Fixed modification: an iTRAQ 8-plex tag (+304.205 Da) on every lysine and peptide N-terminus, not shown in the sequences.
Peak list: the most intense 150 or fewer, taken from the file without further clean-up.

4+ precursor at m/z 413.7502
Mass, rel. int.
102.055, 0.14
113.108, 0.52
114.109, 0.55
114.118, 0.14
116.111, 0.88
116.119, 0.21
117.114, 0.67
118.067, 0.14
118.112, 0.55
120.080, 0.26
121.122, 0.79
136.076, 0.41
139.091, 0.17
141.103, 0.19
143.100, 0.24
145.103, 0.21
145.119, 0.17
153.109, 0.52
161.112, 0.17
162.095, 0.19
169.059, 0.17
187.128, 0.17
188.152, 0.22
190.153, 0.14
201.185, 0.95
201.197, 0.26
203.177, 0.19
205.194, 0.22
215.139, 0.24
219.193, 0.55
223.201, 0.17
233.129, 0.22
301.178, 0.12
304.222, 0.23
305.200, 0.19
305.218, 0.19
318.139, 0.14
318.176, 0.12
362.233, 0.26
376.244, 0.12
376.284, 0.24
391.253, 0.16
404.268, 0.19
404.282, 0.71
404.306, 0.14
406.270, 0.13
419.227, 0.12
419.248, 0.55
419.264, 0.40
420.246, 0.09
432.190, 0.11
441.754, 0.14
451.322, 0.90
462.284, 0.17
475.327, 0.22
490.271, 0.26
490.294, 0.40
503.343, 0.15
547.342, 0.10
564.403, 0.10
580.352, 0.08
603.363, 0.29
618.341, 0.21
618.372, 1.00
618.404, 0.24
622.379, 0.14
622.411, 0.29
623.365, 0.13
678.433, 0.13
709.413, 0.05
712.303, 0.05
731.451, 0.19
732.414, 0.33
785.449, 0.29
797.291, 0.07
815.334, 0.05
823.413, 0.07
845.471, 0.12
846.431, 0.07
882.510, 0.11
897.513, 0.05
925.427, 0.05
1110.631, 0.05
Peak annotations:
  451.322 y1
  564.403 y2
  678.433 y4
  419.248 b1
  490.294 b2
  603.363 b3
  732.414 b4
  845.471 b5
  391.253 a1
  462.284 a2
  102.055 immonium E
  113.108 tag reporter
  114.109 tag reporter
  114.118 tag reporter
  116.111 tag reporter
  116.119 tag reporter
  117.114 tag reporter
  118.112 tag reporter
  121.122 tag reporter
  420.246 b1 13C
Rank 1: NALELEGGLK
P(correct): 0.99
Chemical formula: C59[13C]14H126N18[15N]2O22; Theoretical neutral mass: 1650.9766 Da; Precursor error: -3.0 ppm; Bonds covered: 8 of 9; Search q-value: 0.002; Protein: Uncharacterized protein (TEU_08675, A0A097QVA2); Residues: 314-323

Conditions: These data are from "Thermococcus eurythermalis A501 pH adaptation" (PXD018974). The sample was obtained from Thermococcus eurythermalis. Cells lysed in urea/thiourea/CHAPS buffer, reduced, alkylated and acetone-precipitated; trypsin digest; 8-plex iTRAQ labelling; SCX fractionation into 20 fractions; nano-LC C18 reversed-phase, TripleTOF 5600, IDA positive mode. Experimental condition: strain: A501; material: cells; medium: Thermococcales rich medium; time: mid-exponential phase; mixed conditions: pH 4, pH 7 (control), pH 9; genome: CP008887-CP008888. Digestion enzyme: trypsin. These spectra were measured on TripleTOF 5600.